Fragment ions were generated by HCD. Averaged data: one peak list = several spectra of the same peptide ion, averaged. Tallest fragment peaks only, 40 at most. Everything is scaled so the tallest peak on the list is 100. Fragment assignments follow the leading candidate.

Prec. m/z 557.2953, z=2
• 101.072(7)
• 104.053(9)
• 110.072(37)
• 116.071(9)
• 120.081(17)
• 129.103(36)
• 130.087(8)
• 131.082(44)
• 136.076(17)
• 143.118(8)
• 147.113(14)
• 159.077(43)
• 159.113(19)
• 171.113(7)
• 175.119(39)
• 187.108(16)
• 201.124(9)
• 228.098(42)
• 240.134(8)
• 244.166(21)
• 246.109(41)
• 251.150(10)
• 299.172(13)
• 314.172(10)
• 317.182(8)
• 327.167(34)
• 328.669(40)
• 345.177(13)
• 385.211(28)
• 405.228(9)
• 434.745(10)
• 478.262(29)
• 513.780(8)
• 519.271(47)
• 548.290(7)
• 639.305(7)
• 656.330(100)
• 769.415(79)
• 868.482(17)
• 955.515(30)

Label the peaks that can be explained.
175.119 is y1 +R, 405.228 is y3 +MV, 519.271 is y4 +N, 656.330 is y5 +H, 328.669 is y5(2+), 769.415 is y6 +L, 385.211 is y6(2+), 868.482 is y7 +V, 434.745 is y7(2+), 955.515 is y8 +S, 478.262 is y8(2+), 513.780 is y9(2+) +A, 159.077 is b2 +SA, 246.109 is b3 +S, 345.177 is b4 +V, 639.305 is y5-17, 228.098 is b3-18, 327.167 is b4-18, 131.082 is a2, 317.182 is a4, 548.290 is parent-18(2+), 159.113 is internal SV-28, 187.108 is internal SV, 251.150 is internal LH, 104.053 is Imm-M, 110.072 is Imm-H

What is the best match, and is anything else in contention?
SASVLHNMVR
Confidence: high

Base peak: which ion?
Peak m/z 656.330 -> y5: the last 5 residues (HNMVR), charge 1+.